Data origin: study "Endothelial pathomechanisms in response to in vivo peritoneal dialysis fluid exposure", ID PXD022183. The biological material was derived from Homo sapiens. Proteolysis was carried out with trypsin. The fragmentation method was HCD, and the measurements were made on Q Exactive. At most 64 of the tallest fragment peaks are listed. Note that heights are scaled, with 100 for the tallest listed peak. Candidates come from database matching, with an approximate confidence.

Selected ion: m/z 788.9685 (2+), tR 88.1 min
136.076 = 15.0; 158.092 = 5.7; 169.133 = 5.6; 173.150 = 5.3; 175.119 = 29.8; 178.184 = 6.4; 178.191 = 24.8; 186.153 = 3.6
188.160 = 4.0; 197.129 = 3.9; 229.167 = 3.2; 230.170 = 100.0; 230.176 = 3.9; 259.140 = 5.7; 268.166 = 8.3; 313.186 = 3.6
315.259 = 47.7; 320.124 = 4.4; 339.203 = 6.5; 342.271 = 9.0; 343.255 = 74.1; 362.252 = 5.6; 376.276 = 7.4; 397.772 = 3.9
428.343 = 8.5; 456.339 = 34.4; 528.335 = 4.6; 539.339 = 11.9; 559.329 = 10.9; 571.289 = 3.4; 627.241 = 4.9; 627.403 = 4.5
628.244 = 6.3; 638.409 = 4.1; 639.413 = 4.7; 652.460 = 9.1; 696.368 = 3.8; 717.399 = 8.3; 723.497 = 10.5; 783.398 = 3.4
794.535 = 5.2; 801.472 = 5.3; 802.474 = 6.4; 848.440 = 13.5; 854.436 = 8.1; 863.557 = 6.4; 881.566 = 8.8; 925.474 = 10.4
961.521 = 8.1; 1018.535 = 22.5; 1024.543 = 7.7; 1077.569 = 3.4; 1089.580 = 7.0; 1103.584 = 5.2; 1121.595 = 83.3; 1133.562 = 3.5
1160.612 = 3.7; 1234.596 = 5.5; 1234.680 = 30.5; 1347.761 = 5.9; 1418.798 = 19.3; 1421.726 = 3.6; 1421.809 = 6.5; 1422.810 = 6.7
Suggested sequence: (+229.16)-ILPVAASYSAVTR
Conf.: 99%
Mods: a TMT 6/10/11-plex tag on the N-terminus
Formula: C69[13C]4H122N17[15N]O20
Calculated mass: 1575.9187 Da
Precursor error: +2.4 ppm
Matched intensity: 67%
Bonds covered: 8 of 12
Precursor neutral mass: 1575.922 Da
Order not fixed by the main ion series: Y8-T12
Matched peaks: intact tag (230.170), y11 (1121.595), b1 (343.255), a1 (315.259), b2 (456.339), y12 (1234.680), y1 (175.119), imm. Y (136.076), b5 (723.497), y9 (925.474), b4 (652.460), b7 (881.566), a2 (428.343), PVA internal (268.166), y8 (854.436), y10 (1024.543), PVAA internal (339.203), b7-H2O (863.557), y2-NH3 (259.140), y1-NH3 (158.092), PV-CO internal (169.133), b6 (794.535), y11-H2O (1103.584), PV internal (197.129), y6 (696.368), y7 (783.398)